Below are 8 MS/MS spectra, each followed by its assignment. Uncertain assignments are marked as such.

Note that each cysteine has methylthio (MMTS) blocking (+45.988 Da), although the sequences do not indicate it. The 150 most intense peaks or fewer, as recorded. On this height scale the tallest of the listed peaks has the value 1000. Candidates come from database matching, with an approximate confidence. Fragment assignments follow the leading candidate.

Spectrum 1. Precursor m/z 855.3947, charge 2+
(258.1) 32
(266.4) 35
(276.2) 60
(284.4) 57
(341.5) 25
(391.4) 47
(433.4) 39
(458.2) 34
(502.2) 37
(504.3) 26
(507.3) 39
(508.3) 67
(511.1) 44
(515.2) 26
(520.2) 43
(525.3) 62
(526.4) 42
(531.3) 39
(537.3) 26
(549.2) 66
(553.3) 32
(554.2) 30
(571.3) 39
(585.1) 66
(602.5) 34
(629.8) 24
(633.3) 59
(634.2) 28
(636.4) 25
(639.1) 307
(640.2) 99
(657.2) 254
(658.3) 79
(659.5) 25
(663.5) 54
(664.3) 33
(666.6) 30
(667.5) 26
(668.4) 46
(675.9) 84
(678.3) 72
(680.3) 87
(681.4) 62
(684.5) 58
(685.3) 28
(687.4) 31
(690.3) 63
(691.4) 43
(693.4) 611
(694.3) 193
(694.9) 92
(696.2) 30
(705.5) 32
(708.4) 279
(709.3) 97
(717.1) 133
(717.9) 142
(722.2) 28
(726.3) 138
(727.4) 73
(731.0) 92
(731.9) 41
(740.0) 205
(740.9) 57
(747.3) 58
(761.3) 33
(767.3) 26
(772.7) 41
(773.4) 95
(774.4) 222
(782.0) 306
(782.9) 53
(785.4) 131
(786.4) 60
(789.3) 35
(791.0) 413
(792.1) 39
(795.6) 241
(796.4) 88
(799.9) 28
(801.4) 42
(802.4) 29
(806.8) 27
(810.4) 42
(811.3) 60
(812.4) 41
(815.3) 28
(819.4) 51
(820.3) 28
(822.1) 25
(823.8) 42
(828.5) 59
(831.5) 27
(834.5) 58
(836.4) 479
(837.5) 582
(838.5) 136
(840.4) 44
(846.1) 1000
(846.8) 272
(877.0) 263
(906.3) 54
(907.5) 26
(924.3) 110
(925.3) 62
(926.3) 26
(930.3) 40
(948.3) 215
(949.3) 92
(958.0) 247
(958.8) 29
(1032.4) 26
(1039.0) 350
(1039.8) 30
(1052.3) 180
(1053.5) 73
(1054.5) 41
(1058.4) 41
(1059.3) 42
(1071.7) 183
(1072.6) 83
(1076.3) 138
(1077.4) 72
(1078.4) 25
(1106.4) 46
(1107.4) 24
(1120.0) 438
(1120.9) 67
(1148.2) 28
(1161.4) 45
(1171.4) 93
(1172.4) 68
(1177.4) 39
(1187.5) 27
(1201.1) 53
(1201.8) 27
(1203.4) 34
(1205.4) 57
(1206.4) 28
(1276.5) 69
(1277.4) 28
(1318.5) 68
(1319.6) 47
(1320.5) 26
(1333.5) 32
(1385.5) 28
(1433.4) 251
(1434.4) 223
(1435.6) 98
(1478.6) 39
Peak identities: y4 520.2 | y5 657.2 | y6 785.4 | y7 948.3 | y8 1076.3 | y9 1205.4 | y10 1276.5 | y12 1478.6 | y12^2 740.0 | b8 924.3 | b9 1052.3 | b11 1318.5 | b12 1433.4 | b13^2 782.0 | y7-H2O 930.3 | y8-H2O 1058.4 | y8-NH3 1059.3 | y9-H2O 1187.5 | b8-H2O 906.3 | b10-H2O 1171.4 | y5-H2O or y10^2 639.1 | precursor-H2O^2 846.1 | y5 isotope 658.3 | y6 isotope 786.4 | b8-H2O isotope 907.5 | b8 isotope 925.3 | y7 isotope 949.3 | b9 isotope 1053.5 | y8 isotope 1077.4 | y9 isotope 1206.4 | y10 isotope 1277.4 | b11 isotope 1319.6 | b12 isotope 1434.4
Proposed peptide: MVSDAEKYKHEDEK with an M+1 precursor
Confidence in the match: 0.99
Measured neutral mass: 1708.775 Da (M+1 peak)

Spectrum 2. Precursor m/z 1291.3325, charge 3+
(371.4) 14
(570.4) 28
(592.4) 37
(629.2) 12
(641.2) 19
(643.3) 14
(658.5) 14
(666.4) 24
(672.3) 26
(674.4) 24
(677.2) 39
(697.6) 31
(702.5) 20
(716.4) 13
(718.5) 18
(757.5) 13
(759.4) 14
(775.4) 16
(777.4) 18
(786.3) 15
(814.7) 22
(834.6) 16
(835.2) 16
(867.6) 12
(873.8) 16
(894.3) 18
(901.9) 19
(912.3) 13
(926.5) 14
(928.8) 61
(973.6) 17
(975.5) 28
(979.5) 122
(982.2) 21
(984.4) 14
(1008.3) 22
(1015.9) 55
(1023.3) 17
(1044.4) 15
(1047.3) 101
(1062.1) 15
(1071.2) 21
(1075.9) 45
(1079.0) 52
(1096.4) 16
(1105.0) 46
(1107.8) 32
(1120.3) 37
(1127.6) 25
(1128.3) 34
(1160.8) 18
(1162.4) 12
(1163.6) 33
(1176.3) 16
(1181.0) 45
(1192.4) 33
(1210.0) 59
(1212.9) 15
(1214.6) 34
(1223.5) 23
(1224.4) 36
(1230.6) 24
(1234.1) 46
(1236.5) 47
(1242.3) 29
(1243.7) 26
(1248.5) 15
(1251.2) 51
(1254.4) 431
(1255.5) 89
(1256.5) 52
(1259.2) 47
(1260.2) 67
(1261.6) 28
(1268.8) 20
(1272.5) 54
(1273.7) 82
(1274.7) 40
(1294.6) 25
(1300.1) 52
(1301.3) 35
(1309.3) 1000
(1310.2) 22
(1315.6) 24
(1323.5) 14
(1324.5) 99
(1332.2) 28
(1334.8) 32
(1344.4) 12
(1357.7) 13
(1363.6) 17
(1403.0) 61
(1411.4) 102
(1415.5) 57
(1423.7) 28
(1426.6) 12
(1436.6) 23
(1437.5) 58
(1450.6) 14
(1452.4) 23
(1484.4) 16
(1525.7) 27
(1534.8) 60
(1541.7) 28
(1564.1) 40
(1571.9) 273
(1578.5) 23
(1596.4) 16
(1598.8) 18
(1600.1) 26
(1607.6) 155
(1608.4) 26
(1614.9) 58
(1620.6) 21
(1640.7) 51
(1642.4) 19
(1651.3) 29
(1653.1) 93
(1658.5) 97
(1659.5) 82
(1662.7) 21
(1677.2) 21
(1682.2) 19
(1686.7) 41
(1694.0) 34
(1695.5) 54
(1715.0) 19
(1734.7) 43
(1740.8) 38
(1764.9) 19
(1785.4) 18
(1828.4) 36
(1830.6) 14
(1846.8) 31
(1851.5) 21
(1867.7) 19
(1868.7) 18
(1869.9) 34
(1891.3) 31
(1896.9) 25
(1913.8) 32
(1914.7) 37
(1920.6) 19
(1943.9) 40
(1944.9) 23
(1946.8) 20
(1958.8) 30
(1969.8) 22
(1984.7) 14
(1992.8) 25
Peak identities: y6 674.4 | y19^2 979.5 | y23^2 1163.6 | y26^2 1309.3 | y31^2 1571.9 | y32^2 1607.6 | b13 1254.4 | b20 1913.8 | b13 isotope 1255.5 | b20 isotope 1914.7
Proposed peptide: TETAPASAPAEEVPPPLPASPPPTEIPSPTPVAPSETIK with an M+1 precursor
Confidence in the match: 0.90
Measured neutral mass: 3870.976 Da (M+1 peak)

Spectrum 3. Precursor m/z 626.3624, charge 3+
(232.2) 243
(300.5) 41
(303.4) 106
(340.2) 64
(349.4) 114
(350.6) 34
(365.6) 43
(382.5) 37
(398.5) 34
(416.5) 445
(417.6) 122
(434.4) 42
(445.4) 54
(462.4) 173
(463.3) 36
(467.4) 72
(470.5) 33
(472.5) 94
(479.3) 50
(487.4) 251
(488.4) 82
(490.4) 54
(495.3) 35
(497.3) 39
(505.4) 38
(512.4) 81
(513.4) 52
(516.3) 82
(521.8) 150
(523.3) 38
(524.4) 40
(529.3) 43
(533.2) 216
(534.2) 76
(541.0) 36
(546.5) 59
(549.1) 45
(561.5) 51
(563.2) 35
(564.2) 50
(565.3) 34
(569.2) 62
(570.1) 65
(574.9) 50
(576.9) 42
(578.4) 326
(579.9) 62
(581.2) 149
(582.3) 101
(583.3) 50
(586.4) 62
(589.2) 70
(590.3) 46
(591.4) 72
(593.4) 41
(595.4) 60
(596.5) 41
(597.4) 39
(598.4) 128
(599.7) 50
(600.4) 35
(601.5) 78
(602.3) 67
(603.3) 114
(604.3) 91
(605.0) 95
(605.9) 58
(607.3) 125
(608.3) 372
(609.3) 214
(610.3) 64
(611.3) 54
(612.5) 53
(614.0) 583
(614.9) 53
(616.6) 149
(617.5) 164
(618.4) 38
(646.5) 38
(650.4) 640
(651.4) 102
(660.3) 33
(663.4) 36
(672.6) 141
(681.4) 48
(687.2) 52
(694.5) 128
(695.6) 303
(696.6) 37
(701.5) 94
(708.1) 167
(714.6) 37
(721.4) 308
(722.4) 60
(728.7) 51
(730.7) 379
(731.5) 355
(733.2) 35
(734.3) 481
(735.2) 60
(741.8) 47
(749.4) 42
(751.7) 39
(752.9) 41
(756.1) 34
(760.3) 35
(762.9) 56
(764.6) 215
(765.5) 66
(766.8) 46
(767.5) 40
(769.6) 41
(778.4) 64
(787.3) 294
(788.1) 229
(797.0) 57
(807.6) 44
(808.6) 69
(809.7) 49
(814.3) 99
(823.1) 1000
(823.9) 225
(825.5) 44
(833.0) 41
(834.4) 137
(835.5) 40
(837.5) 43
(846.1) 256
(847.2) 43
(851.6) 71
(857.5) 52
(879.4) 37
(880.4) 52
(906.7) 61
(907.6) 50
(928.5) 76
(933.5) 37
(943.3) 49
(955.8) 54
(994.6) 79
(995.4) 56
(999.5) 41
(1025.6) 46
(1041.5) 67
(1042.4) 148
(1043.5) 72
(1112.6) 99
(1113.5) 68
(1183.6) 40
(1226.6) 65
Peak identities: y2 232.2 | y4 416.5 | y5 487.4 | y6 650.4 | y7 721.4 | y8 834.4 | y9 933.5 | y13^2 672.6 | y14^2 708.1 | y15^2 764.6 | y16^2 846.1 | b4 462.4 | b5 533.2 | b9^2 472.5 | b10^2 521.8 | b11^2 578.4 | b12^2 614.0 | b13^2 695.6 | b14^2 730.7 | b16^2 823.1 | b5-NH3 516.3 | b6-NH3 603.3 | b12-H2O^2 605.0 | y4 isotope 417.6 | y5 isotope 488.4 | b5 isotope 534.2 | y6 isotope 651.4 | y7 isotope 722.4 | y8 isotope 835.5
Proposed peptide: ANYLASPLLVIAYAIAGR with an M+1 precursor
Confidence in the match: 0.99
Measured neutral mass: 1876.065 Da (M+1 peak)

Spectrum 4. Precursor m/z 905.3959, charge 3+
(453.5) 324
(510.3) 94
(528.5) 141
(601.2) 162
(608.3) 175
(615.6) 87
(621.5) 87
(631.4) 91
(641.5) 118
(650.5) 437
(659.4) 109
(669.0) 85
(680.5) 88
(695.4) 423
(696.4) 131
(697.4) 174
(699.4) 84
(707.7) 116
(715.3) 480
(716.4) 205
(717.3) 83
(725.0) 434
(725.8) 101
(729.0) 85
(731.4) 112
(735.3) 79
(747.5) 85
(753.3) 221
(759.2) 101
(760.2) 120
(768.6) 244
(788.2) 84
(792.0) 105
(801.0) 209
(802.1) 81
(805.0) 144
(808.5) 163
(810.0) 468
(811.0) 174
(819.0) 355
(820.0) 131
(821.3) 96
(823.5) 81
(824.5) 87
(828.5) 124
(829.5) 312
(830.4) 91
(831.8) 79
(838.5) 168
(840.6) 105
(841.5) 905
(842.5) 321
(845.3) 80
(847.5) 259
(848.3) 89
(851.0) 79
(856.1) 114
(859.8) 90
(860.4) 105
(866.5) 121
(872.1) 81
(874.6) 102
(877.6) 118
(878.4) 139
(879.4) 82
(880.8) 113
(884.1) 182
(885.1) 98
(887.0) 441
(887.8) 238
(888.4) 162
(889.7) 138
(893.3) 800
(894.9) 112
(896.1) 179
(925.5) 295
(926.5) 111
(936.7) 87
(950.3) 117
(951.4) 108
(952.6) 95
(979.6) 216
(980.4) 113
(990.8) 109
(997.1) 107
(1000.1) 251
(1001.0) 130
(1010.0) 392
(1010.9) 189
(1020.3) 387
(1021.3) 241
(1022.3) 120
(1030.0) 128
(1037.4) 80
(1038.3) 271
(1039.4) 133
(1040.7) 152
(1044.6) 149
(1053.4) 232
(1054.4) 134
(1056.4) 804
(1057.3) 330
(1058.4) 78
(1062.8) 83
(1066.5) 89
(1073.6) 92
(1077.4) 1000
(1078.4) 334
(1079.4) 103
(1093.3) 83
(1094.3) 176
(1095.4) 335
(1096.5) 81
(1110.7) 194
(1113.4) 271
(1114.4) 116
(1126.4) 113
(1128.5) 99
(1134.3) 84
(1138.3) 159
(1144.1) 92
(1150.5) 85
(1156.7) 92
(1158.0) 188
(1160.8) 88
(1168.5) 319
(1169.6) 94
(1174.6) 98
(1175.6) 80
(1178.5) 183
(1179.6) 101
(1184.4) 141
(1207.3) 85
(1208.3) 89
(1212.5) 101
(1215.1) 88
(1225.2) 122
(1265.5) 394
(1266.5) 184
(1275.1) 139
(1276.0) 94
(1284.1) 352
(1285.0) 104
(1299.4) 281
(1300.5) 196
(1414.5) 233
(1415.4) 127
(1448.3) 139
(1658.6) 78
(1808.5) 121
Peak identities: y5 608.3 | y6 695.4 | y8^2 453.5 | y9 1020.3 | y10 1077.4 | y11 1178.5 | y12 1265.5 | y13 1414.5 | y13^2 707.7 | y14^2 801.0 | y15^2 829.5 | y16^2 894.9 | y18^2 1000.1 | b4 601.2 | b5 715.3 | b7 925.5 | b8 1056.4 | b9 1113.4 | b10 1299.4 | b10^2 650.5 | b11^2 725.0 | b12^2 768.6 | b13^2 819.0 | b14^2 847.5 | b15 1808.5 | b17^2 1010.0 | b18^2 1053.4 | b19^2 1110.7 | b22^2 1284.1 | b8-H2O 1038.3 | b9-H2O 1095.4 | b13-H2O^2 810.0 | y6 isotope 696.4 | b5 isotope 716.4 | b7 isotope 926.5 | y9 isotope 1021.3 | b8-H2O isotope 1039.4 | b8 isotope 1057.3 | y10 isotope 1078.4 | b9-H2O isotope 1096.5 | b9 isotope 1114.4 | y11 isotope 1179.6 | y12 isotope 1266.5 | b10 isotope 1300.5 | y13 isotope 1415.4
Proposed peptide: ERWENPLMGWCSTGDPLSNM(ox)SLK with an M+1 precursor
Confidence in the match: 0.99
Measured neutral mass: 2713.166 Da (M+1 peak)

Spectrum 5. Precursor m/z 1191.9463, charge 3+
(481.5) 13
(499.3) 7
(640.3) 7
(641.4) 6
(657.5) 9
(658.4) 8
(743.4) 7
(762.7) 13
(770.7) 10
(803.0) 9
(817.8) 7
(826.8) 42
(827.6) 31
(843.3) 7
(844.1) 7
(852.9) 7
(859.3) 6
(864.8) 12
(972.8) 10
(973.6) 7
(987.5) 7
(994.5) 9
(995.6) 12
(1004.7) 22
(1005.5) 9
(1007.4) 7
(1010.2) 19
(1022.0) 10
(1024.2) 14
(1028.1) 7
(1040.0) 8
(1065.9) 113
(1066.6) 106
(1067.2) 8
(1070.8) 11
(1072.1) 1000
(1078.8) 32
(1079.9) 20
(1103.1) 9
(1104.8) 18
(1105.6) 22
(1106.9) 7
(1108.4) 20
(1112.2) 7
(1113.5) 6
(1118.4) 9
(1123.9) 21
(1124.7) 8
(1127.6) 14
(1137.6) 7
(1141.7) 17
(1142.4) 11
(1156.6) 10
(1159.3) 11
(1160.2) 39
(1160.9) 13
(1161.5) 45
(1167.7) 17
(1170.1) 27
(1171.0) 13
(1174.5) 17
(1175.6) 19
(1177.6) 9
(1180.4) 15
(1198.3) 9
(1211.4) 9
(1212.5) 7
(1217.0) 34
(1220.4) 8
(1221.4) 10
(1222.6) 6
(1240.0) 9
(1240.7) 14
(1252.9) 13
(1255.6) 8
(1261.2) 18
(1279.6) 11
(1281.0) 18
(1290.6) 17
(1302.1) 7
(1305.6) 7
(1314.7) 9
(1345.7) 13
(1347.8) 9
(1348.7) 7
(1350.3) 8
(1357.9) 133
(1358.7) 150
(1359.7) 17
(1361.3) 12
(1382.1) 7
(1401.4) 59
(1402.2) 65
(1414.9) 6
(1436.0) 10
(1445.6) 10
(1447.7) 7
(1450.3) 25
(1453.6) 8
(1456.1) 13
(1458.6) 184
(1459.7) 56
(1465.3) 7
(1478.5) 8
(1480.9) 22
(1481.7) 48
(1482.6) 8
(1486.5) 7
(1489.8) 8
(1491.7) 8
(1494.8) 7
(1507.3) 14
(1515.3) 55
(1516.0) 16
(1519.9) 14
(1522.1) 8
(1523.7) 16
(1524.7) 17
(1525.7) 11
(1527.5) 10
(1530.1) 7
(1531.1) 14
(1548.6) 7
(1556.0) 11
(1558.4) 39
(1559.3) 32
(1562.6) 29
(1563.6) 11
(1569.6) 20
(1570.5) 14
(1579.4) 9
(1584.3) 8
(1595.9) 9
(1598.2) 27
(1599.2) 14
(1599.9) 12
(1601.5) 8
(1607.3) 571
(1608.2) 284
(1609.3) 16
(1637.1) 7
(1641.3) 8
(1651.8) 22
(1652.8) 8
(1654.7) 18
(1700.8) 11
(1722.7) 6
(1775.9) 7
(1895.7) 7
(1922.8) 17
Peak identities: y13^2 826.8 | y17^2 1078.8 | y18^2 1160.2 | y22^2 1357.9 | y23^2 1401.4 | y24^2 1458.6 | y25^2 1515.3 | y27^2 1607.3 | y27^3 1072.1 | y29^3 1123.9 | y27-H2O^2 1598.2
Proposed peptide: FGGVPSIN(deam)SPNAIYNFQDKPWVFSHLLQIQR
Confidence in the match: 0.40
Other contenders: FGGVPSINSPNAIYN(deam)FQDKPWVFSHLLQIQR 0.20; FGGVPSINSPNAIYNFQ(deam)DKPWVFSHLLQIQR 0.20; FGGVPSINSPN(deam)AIYNFQDKPWVFSHLLQIQR 0.10
Too few site-determining ions to place the modification firmly.
Measured neutral mass: 3572.817 Da

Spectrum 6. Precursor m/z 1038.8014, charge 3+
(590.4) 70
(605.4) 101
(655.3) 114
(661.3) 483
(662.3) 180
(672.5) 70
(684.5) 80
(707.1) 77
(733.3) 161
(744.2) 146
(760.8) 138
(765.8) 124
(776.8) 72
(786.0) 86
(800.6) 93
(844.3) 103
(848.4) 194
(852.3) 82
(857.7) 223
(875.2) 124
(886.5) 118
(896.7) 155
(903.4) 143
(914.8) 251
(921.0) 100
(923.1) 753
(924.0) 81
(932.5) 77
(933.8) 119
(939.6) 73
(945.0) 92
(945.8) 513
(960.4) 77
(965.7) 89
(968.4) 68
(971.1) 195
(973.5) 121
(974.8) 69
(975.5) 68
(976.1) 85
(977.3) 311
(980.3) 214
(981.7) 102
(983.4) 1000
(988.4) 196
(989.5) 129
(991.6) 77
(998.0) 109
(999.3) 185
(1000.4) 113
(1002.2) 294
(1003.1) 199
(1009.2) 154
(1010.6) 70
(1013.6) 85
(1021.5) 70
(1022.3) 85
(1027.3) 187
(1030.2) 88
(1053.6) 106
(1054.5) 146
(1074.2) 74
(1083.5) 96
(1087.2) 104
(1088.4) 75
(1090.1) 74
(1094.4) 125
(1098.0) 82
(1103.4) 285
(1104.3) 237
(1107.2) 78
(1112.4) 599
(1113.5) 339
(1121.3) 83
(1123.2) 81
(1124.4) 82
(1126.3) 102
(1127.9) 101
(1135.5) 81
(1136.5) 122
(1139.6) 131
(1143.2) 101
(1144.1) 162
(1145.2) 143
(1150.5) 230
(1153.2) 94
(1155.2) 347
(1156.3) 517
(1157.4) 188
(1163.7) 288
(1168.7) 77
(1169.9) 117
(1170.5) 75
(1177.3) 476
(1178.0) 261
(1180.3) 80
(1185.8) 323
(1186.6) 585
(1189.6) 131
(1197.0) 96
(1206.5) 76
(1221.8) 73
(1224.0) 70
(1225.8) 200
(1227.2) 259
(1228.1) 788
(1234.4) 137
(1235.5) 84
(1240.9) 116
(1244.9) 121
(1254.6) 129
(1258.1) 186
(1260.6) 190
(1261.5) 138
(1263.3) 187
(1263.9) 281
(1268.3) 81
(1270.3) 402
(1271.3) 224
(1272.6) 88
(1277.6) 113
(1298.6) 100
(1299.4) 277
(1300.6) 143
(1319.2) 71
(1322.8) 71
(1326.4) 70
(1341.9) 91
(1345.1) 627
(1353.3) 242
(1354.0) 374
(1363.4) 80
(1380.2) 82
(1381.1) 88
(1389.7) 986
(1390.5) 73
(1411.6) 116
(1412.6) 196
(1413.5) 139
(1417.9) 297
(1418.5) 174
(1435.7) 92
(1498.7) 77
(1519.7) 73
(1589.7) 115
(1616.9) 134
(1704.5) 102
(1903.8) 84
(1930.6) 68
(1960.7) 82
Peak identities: y7 744.2 | y11 1155.2 | y12 1270.3 | b6 661.3 | b9 999.3 | b10 1112.4 | b12 1298.6 | b13 1411.6 | b14 1498.7 | b17^2 923.1 | b18^2 980.3 | b21^2 1136.5 | b22^2 1185.8 | b23^2 1260.6 | b25^2 1354.0 | b10-H2O 1094.4 | b22-H2O^2 1177.3 | b6 isotope 662.3 | b9 isotope 1000.4 | b10 isotope 1113.5 | y12 isotope 1271.3
Proposed peptide: IVDDFAPQLIDALSSQMDPNTVCSVAGLC
Confidence in the match: 0.90
Error: -2.1 ppm; Measured neutral mass: 3113.382 Da

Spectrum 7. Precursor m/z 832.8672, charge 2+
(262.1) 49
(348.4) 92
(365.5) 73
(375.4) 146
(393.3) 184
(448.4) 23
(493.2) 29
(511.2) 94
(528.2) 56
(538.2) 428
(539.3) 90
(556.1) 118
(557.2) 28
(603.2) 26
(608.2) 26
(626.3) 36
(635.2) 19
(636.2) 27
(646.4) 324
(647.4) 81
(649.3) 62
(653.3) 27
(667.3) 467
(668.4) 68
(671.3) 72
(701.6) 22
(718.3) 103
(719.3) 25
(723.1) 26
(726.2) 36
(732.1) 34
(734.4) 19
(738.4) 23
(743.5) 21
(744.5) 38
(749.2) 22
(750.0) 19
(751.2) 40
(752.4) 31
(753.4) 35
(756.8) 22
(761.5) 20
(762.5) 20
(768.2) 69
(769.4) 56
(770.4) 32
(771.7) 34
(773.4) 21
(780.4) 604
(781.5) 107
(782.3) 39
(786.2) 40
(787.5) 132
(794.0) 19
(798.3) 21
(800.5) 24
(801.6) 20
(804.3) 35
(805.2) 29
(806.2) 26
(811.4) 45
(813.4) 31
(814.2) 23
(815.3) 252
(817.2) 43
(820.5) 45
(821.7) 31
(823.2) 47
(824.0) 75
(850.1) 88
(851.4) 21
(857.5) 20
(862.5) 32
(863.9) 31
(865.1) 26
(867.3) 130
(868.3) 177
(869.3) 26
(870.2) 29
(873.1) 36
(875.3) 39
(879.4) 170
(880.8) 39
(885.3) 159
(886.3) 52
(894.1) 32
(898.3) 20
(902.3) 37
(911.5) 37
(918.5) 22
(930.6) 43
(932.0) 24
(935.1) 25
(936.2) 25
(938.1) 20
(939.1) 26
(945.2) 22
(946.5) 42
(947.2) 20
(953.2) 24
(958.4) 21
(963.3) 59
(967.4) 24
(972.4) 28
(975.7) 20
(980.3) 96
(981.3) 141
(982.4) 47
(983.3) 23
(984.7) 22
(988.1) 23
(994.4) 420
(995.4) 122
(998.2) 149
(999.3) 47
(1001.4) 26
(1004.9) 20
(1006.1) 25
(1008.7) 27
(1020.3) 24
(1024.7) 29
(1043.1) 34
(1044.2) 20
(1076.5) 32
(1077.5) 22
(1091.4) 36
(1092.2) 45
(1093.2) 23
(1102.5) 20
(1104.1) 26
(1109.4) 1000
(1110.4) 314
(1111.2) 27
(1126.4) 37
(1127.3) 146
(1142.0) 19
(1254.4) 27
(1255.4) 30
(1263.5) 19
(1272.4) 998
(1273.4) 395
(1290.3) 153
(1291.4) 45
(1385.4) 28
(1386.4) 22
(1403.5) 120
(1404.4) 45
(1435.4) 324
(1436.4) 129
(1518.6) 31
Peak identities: y2 262.1 | y4 538.2 | y5 667.3 | y6 780.4 | y7 879.4 | y8 994.4 | y9 1109.4 | y10 1272.4 | y11 1435.4 | y11^2 718.3 | b3 393.3 | b4 556.1 | b5 671.3 | b6 786.2 | b7 885.3 | b8 998.2 | b9 1127.3 | b10 1290.3 | b11 1403.5 | b12 1518.6 | b5-H2O 653.3 | b6-H2O 768.2 | b7-H2O 867.3 | b7-NH3 868.3 | b8-H2O 980.3 | b8-NH3 981.3 | a4 528.2 | b4 isotope 557.2 | y5 isotope 668.4 | y6 isotope 781.5 | b7-NH3 isotope 869.3 | b7 isotope 886.3 | b8-NH3 isotope 982.4 | y8 isotope 995.4 | b8 isotope 999.3 | y9 isotope 1110.4 | y10 isotope 1273.4 | b10 isotope 1291.4 | b11 isotope 1404.4 | y11 isotope 1436.4
Proposed peptide: N(deam)NYYDDVIEYLDK
Confidence in the match: 0.80
Other contenders: NN(deam)YYDDVIEYLDK 0.15
Too few site-determining ions to place the modification firmly.
Measured neutral mass: 1663.720 Da

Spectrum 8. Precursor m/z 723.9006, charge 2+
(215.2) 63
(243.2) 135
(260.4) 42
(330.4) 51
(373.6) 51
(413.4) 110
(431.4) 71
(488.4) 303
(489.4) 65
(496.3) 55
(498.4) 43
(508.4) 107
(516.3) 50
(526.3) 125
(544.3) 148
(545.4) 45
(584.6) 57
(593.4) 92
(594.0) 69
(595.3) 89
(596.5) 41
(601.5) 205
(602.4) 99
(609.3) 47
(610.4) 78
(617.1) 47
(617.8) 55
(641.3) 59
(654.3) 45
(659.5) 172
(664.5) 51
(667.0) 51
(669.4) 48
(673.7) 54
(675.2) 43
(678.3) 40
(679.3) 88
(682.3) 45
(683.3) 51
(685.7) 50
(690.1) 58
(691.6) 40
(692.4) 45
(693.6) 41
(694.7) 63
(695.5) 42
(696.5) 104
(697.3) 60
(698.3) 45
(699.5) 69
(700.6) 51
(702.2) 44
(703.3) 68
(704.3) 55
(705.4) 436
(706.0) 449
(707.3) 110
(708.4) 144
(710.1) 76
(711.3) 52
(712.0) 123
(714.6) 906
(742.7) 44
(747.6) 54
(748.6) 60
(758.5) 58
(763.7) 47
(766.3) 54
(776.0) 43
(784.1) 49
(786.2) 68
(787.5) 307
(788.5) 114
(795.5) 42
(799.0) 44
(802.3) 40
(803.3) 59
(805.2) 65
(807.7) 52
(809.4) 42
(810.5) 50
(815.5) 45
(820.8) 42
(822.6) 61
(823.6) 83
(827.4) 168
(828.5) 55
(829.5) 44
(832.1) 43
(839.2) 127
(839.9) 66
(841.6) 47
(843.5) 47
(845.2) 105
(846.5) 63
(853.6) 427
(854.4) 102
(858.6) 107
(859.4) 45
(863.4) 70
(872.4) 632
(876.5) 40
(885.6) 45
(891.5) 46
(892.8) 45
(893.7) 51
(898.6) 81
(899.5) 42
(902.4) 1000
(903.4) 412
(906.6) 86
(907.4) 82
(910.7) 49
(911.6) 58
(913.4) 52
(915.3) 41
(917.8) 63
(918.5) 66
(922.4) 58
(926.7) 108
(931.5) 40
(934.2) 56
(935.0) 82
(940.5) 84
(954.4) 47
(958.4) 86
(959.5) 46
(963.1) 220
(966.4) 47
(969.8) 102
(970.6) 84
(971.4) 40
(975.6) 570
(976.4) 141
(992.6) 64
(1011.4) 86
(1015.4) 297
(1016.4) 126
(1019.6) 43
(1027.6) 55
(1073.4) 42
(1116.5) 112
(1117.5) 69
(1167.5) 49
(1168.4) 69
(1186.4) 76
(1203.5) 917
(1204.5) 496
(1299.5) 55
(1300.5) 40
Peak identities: y4 488.4 | y5 601.5 | y6 787.5 | y7 902.4 | y8 1015.4 | y8^2 508.4 | y9 1116.5 | y10 1203.5 | b2 243.2 | b5 544.3 | b6 659.5 | b8 958.4 | b4-H2O 413.4 | b5-H2O 526.3 | b6-H2O 641.3 | b7-H2O 827.4 | b8-H2O 940.5 | a2 215.2 | a5 516.3 | precursor-H2O^2 714.6 | y4 isotope 489.4 | b5 isotope 545.4 | y5 isotope 602.4 | y6 isotope 788.5 | b7-H2O isotope 828.5 | y7 isotope 903.4 | b8 isotope 959.5 | y8 isotope 1016.4 | y9 isotope 1117.5 | y10 isotope 1204.5
Proposed peptide: IESTIDWIDILK with an M+1 precursor
Confidence in the match: 0.99
Measured neutral mass: 1445.787 Da (M+1 peak)

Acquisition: The biological material was derived from Bemisia tabaci. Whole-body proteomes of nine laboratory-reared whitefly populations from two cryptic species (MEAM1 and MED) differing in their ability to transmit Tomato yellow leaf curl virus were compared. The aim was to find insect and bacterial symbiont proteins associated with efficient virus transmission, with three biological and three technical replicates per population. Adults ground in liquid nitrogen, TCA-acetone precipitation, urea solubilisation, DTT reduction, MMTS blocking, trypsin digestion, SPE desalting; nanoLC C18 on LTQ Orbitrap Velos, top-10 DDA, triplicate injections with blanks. The sample: material: whole adult insects; medium: cotton seedlings. Digestion was done with trypsin. Data were collected on LTQ Orbitrap Velos. MS2 resolution: low (0.5 m/z tolerance).